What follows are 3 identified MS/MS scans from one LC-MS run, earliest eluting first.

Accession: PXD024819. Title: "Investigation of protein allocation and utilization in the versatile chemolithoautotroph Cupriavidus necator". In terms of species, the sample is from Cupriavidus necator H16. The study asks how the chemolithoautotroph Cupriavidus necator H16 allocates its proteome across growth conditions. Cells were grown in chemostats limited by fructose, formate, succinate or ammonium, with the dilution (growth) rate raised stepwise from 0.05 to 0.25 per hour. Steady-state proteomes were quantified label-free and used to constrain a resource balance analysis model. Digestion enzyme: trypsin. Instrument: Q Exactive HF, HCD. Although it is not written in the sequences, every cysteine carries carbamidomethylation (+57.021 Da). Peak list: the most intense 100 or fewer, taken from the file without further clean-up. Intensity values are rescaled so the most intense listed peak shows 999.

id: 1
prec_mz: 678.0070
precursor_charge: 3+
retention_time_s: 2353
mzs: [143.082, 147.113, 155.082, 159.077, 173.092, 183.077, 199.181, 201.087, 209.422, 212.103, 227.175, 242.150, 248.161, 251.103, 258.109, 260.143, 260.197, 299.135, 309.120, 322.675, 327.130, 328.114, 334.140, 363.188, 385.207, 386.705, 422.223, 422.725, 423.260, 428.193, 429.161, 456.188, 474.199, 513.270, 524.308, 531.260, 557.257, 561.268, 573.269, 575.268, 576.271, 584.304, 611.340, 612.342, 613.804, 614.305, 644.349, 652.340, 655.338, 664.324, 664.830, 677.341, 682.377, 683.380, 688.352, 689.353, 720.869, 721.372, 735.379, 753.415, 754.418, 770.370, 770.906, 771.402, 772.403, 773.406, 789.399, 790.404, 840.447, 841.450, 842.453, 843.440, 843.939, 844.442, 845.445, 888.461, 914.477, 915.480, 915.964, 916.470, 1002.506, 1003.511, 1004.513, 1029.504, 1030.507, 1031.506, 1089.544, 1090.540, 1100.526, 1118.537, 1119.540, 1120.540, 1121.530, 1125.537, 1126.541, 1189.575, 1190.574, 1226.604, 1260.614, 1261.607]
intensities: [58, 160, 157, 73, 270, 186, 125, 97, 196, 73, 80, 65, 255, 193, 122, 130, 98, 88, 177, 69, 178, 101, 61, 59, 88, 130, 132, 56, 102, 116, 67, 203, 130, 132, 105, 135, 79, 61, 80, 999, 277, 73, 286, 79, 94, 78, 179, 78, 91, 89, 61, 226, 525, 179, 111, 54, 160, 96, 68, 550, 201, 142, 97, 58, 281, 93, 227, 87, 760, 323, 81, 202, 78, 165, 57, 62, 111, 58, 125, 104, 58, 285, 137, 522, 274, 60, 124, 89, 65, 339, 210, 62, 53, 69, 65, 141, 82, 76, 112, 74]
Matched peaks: internal-AA = 143.082, y1 = 147.113, internal-SA = 159.077, internal-LQ = 242.150, internal-YS = 251.103, internal-AAD = 258.109, b2 = 260.143, y2 = 260.197, b6^2 = 322.675, internal-PSSL = 385.207, b7^2 = 386.705, b8^2 = 422.223, b8^2 iso1 = 422.725, y3 = 423.260, internal-PSSLQ = 513.270, y4 = 524.308, b5 = 531.260, internal-PSSLQA = 584.304, y5 = 611.340, y5 iso1 = 612.342, b6 = 644.349, y6 = 682.377, y6 iso1 = 683.380, y7 = 753.415, y7 iso1 = 754.418, b7 = 772.403, b7 iso1 = 773.406, y8 = 840.447, y8 iso1 = 841.450, y8 iso2 = 842.453, b8 = 843.440, b8 iso1 = 844.442, b8 iso2 = 845.445, b9 = 914.477, b9 iso1 = 915.480, y9 = 1003.511, y9 iso1 = 1004.513, b10 = 1029.504, b10 iso1 = 1030.507, b10 iso2 = 1031.506, y10-H2O = 1100.526, y10 = 1118.537, y10 iso1 = 1119.540, y10 iso2 = 1120.540, y11 = 1189.575, y11 iso1 = 1190.574, y12 = 1260.614, y12 iso1 = 1261.607
Possible identities:
* KMPSSLQAADYSAASTYLK (confidence 99%)
Calculated mass: 2030.9983 Da | Share of listed intensity explained: 55% | Cleavages seen: 15 of 18 | Measured neutral mass: 2030.999 Da

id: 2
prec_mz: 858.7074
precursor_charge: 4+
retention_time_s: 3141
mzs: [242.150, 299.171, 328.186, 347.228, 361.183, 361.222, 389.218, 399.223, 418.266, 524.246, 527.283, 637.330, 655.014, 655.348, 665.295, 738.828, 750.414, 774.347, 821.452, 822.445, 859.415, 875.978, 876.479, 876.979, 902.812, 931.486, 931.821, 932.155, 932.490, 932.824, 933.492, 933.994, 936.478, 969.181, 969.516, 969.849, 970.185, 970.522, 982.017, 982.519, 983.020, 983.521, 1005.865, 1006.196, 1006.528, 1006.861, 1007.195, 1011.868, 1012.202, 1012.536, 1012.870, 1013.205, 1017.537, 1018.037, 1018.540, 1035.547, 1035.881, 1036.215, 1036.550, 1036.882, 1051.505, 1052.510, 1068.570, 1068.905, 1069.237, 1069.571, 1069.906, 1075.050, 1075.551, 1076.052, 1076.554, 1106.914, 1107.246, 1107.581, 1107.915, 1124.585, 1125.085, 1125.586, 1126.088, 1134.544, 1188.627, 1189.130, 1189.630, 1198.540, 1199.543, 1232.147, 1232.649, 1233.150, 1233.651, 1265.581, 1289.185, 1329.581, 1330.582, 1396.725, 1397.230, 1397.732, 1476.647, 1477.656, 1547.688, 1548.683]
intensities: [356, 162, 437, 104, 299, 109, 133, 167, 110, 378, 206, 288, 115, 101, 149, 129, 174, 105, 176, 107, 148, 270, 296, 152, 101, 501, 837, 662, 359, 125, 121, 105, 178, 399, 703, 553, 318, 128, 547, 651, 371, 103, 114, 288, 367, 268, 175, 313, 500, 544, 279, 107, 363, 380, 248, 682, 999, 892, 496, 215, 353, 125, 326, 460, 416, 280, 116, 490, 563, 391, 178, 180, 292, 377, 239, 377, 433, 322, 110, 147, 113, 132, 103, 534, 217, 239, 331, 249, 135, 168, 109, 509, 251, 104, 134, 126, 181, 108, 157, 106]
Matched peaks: internal-VAQ = 299.171, b3 = 328.186, y3 = 347.228, b4 = 399.223, y4 = 418.266, b5 = 527.283, y18^3 = 655.014, y18^3 iso1 = 655.348, y16^2 = 875.978, y16^2 iso1 = 876.479, y16^2 iso2 = 876.979, y26^3 = 931.486, y26^3 iso1 = 931.821, y26^3 iso2 = 932.155, y26^3 iso3 = 932.490, y27^3 = 969.181, y27^3 iso1 = 969.516, y27^3 iso2 = 969.849, y27^3 iso3 = 970.185, y18^2 = 982.017, y18^2 iso1 = 982.519, y18^2 iso2 = 983.020, y18^2 iso3 = 983.521, y28^3 = 1011.868, y28^3 iso1 = 1012.202, y28^3 iso2 = 1012.536, y28^3 iso3 = 1012.870, y19^2 = 1017.537, y19^2 iso1 = 1018.037, y19^2 iso2 = 1018.540, y29^3 = 1035.547, y29^3 iso1 = 1035.881, y29^3 iso2 = 1036.215, y29^3 iso3 = 1036.550, y30^3 = 1068.570, y30^3 iso1 = 1068.905, y30^3 iso2 = 1069.237, y30^3 iso3 = 1069.571, y20^2 = 1075.050, y20^2 iso1 = 1075.551, y20^2 iso2 = 1076.052, y20^2 iso3 = 1076.554, y31^3 = 1106.914, y31^3 iso1 = 1107.246, y31^3 iso2 = 1107.581, y31^3 iso3 = 1107.915, y21^2 = 1124.585, y21^2 iso1 = 1125.085, y21^2 iso2 = 1125.586, y21^2 iso3 = 1126.088, y22^2 = 1188.627, y22^2 iso1 = 1189.130, y22^2 iso2 = 1189.630, y23^2 = 1232.147, y23^2 iso1 = 1232.649, y23^2 iso2 = 1233.150, y23^2 iso3 = 1233.651, y26^2 = 1396.725, y26^2 iso1 = 1397.230, y26^2 iso2 = 1397.732
Possible identities:
* LDVAQISEISKVDAPDTFERPIYAGNAIATVK (confidence 99%)
Calculated mass: 3430.7984 Da | Share of listed intensity explained: 73% | Cleavages seen: 15 of 31 | Measured neutral mass: 3430.800 Da
Likely also present: AVAFMM(ox)DDALLYGER, charge 2, m/z 859.40; its peaks: b3 = 242.150, y3 = 361.183, b4 = 389.218, y4 = 524.246, y5 = 637.330, y6 = 750.414, y7 = 821.452, y8 = 936.478, y9 = 1051.505, y10 = 1198.540, y11 = 1329.581, y12 = 1476.647, y13 = 1547.688

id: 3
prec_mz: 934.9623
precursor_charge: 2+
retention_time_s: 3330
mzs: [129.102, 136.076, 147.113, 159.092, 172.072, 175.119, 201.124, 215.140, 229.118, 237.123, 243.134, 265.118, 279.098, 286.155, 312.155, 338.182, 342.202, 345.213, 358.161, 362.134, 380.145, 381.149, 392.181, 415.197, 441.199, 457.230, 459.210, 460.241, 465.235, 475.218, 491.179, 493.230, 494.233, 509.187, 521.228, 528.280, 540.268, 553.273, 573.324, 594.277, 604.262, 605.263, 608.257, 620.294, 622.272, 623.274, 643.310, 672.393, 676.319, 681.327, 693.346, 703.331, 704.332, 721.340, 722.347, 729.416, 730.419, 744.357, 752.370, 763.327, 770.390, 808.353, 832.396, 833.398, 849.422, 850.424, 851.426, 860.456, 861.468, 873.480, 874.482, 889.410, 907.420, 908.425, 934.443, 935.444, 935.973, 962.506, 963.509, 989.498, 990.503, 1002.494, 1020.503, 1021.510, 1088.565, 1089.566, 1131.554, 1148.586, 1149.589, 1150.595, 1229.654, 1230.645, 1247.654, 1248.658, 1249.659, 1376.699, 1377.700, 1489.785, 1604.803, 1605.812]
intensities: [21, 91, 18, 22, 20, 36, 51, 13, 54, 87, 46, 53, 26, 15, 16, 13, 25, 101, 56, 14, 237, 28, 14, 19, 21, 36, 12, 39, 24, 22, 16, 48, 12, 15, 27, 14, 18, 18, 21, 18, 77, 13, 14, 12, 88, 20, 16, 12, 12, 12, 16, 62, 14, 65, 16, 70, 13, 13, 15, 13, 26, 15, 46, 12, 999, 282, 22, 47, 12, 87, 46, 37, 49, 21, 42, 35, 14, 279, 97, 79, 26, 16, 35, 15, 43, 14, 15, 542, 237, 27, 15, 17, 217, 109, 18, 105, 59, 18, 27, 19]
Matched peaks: immonium Y = 136.076, immonium W = 159.092, y1 = 175.119, internal-DL-CO = 201.124, internal-LE-CO = 215.140, internal-DL = 229.118, a2 = 237.123, internal-LE = 243.134, b2 = 265.118, internal-YD = 279.098, internal-VW = 286.155, y2 = 338.182, internal-LEV = 342.202, internal-DLE = 358.161, b3-H2O = 362.134, b3 = 380.145, b3 iso1 = 381.149, internal-YDL = 392.181, internal-EVW = 415.197, internal-DLEV = 457.230, a4 = 465.235, b4-H2O = 475.218, b4 = 493.230, b4 iso1 = 494.233, internal-YDLE = 521.228, internal-LEVW = 528.280, y4 = 553.273, a5 = 594.277, b5-H2O = 604.262, b5-H2O iso1 = 605.263, b5 = 622.272, b5 iso1 = 623.274, y5 = 681.327, a6 = 693.346, b6-H2O = 703.331, b6-H2O iso1 = 704.332, b6 = 721.340, b6 iso1 = 722.347, y6 = 752.370, y7-NH3 = 832.396, y7-NH3 iso1 = 833.398, y7 = 849.422, y7 iso1 = 850.424, y7 iso2 = 851.426, b7-H2O = 889.410, b7 = 907.420, b7 iso1 = 908.425, y8 = 962.506, y8 iso1 = 963.509, b8-H2O = 1002.494, b8 = 1020.503, b8 iso1 = 1021.510, y9-NH3 = 1131.554, y9 = 1148.586, y9 iso1 = 1149.589, y9 iso2 = 1150.595, y10-H2O = 1229.654, y10 = 1247.654, y10 iso1 = 1248.658, y10 iso2 = 1249.659, y11 = 1376.699, y11 iso1 = 1377.700, y12 = 1489.785, y13 = 1604.803, y13 iso1 = 1605.812
Possible identities:
* TYDLEVWIPAQNTYR (confidence 99%)
Calculated mass: 1867.9105 Da | Share of listed intensity explained: 83% | Cleavages seen: 12 of 14 | Measured neutral mass: 1867.910 Da